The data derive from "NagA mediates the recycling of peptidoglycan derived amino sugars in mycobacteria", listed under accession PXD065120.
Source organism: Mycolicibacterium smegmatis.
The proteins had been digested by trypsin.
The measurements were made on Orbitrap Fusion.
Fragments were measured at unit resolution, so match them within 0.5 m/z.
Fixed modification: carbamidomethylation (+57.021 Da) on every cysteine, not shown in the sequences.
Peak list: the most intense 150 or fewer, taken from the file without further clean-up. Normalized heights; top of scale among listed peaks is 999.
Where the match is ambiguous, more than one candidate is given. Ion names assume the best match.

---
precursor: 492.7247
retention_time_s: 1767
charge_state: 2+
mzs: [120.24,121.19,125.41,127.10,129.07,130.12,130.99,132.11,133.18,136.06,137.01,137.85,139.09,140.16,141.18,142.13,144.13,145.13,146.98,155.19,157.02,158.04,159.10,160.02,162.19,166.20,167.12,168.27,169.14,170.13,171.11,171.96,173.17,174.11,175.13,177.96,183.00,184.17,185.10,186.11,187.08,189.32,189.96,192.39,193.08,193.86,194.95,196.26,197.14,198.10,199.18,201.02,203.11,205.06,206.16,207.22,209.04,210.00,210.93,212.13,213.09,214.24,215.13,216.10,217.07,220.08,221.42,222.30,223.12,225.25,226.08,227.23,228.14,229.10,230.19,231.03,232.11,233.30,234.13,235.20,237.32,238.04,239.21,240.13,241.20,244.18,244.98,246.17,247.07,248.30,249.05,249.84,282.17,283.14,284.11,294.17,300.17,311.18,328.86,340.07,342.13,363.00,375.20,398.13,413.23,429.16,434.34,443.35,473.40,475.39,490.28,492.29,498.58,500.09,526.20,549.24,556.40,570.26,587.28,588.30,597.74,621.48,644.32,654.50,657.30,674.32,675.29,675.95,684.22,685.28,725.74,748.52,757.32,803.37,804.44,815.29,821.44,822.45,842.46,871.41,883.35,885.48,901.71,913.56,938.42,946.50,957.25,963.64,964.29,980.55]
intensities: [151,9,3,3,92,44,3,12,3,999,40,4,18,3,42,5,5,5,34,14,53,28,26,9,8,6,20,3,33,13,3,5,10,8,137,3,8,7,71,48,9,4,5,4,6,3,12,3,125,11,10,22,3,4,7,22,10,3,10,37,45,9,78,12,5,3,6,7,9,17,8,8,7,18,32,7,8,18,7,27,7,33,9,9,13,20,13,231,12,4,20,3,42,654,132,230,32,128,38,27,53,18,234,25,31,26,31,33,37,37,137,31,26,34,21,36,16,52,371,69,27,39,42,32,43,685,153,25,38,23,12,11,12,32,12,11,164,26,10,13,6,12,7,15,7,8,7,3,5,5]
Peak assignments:
m/z 120.24: Imm-F
m/z 175.13: y1
m/z 246.17: y2
m/z 283.14: a2
m/z 294.17: y5^2 or b2-NH3
m/z 311.18: b2
m/z 375.20: y3
m/z 398.13: b3
m/z 490.28: y4
m/z 570.26: y5-NH3
m/z 587.28: y5
m/z 588.30: y5 M+1
m/z 657.30: y6-NH3
m/z 674.32: y6
m/z 675.29: y6 M+1
m/z 803.37: y7-H2O
m/z 804.44: y7-H2O M+1
m/z 821.44: y7
m/z 822.45: y7 M+1
ID: YFSPDEAR (confident)
Mods: none
Elemental formula: C44H61N11O15
Calculated monoisotopic mass: 983.4349 Da
Intensity explained: 50%
Cleavages seen: 7 of 7
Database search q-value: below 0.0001
Precursor neutral mass: 983.435 Da
Order not fixed by the main ion series: none